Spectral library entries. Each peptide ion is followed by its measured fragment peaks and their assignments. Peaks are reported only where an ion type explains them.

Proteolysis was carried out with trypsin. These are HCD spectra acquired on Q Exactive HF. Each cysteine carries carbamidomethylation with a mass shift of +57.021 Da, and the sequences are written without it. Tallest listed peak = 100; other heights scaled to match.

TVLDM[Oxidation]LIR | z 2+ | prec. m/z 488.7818
112.087 1 R-NH3 immonium
158.093 2 y1-NH3
173.129 100 a2
175.119 13 y1
183.113 2 b2-H2O
201.124 25 b2
229.119 2 int(LD)
271.177 2 y2-NH3
288.203 3 y2
484.325 11 y4-CH4SO
548.322 14 y4
599.352 11 y5-CH4SO
663.350 11 y5
712.436 35 y6-CH4SO
776.434 22 y6
Assignment confidence: very strong, 99%

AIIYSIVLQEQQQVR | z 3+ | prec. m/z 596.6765
101.071 14 Q immonium
102.055 4 E immonium
136.076 18 Y immonium
157.134 100 a2
173.129 10 int(SI-CO)
175.119 34 y1
185.129 56 b2
185.165 12 int(IV-CO)
201.123 13 int(SI)
213.160 10 int(IV)
240.098 10 int(QE-H2O)
242.150 13 int(LQ)
249.160 15 int(IY-CO)
251.103 8 int(YS)
257.124 4 int(QQ)
258.108 7 int(QE)
274.187 15 y2
277.155 13 int(IY)
298.213 20 b3
300.192 12 int(SIV)
346.176 35 int(IYS-H2O)
364.187 18 int(IYS)
371.192 4 int(LQE)
385.219 4 y3-NH3
402.246 17 y3
413.276 5 int(SIVL)
449.231 11 y7-H2O++
461.276 4 b4
463.255 10 int(YSIV)
513.278 6 y4-NH3
530.304 31 y4
548.308 6 b5
641.336 9 y5-NH3
643.381 9 b6-H2O
658.363 42 y5
760.459 4 b7
769.394 6 y6-H2O
770.375 4 y6-NH3
787.405 54 y6
897.454 5 y7-H2O
898.437 17 y7-NH3
915.464 44 y7
1011.521 5 y8-NH3
1028.548 38 y8
1127.616 18 y9
1327.733 6 y11
Assignment confidence: very strong, 99%